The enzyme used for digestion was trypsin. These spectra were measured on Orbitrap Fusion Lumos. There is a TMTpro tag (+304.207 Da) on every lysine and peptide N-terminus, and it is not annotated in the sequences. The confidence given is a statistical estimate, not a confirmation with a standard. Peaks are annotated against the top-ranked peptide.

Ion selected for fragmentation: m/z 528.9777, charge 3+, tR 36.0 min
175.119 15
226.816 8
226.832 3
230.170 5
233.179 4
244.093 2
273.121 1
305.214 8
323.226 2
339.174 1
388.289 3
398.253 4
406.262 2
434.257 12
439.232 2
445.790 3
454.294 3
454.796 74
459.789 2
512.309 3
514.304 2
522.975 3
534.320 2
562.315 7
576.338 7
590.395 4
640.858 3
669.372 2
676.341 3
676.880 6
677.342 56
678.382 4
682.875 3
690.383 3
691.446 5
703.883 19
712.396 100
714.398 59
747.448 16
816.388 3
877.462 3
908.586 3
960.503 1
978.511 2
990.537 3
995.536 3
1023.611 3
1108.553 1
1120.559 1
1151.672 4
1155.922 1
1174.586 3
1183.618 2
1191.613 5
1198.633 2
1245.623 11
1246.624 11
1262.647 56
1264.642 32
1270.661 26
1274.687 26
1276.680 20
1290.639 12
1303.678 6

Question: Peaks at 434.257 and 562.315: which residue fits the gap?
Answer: Here the gap is 128.058, a match for glutamine (Q) with its residue mass of 128.059.

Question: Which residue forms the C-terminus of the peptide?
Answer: R (arginine).

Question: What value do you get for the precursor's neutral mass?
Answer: 1583.911 Da, obtained as 3 × (m/z − 1.00728).

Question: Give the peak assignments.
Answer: 175.119 [y1], 398.253 [y4^2+], 908.586 [y5], 454.796 [y5^2+], 1023.611 [y6], 512.309 [y6^2+], 1151.672 [y7], 576.338 [y7^2+], 434.257 [b1], 562.315 [b2], 677.342 [b3], 877.462 [b5], 978.511 [b6], 590.395 [y2-17], 691.446 [y3-17], 445.790 [y5-18^2+], 960.503 [b6-18], 406.262 [a1], 534.320 [a2], 522.975 [p-18^3+], 305.214 [cleaved tag]

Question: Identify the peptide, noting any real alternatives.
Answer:
1. EQDISTKR (prob. 0.99)

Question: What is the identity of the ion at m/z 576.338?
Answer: m/z 576.338 is identified as y7^2+, representing the last 7 residues (QDISTKR), charge 2+.

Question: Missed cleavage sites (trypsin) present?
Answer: Total missed: 1 (after K7).

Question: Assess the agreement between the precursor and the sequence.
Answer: We calculate m/z 528.9782, so the error is -1.0 ppm.

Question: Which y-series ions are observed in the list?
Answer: y1, y4, y5, y6 and y7.